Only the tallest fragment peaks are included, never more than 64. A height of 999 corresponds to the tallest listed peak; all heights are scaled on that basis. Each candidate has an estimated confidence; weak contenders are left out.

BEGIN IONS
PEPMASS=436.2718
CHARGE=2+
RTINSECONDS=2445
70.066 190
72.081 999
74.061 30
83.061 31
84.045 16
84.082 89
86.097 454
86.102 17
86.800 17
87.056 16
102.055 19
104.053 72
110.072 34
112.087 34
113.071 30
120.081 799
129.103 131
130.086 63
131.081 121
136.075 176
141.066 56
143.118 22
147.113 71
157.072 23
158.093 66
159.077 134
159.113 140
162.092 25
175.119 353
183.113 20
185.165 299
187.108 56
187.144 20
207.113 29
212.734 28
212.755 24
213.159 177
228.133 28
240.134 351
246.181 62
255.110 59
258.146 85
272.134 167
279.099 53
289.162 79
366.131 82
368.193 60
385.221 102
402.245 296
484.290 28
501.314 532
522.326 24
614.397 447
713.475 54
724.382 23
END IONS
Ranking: {"ASVLVLNR": 0.99}
Modifications: none; Elemental formula: C38H70N12O11; Calculated monoisotopic mass: 870.5287 Da; From protein: Replication-associated recombination protein A (HYPDE_29713, N0B5V6); Position in protein: 159-166
Marked peaks: 175.119 [y1]; 289.162 [y2]; 402.245 [y3]; 501.314 [y4]; 614.397 [y5]; 713.475 [y6]; 159.077 [b2]; 258.146 [b3]; 158.093 [y1-NH3]; 272.134 [y2-NH3]; 385.221 [y3-NH3]; 484.290 [y4-NH3]; 141.066 [b2-H2O]; 240.134 [b3-H2O]; 131.081 [a2]; 159.113 [int. SV-CO]; 185.165 [int. VL-CO]; 187.108 [int. SV]; 213.159 [int. VL]; 228.133 [int. LN]; 72.081 [imm. V]; 86.097 [imm. L/I]; 87.056 [imm. N]; 112.087 [imm. R-NH3]

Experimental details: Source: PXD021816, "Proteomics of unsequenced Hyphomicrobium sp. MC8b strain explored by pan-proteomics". The analysed material came from Hyphomicrobium sp. MC8b. Recorded for this sample: strain: MC8b; material: cells; medium: mineral minimal medium; time: exponential phase; genome: PRJEB40967. Protease for the digest: trypsin. Instrument = Q Exactive HF.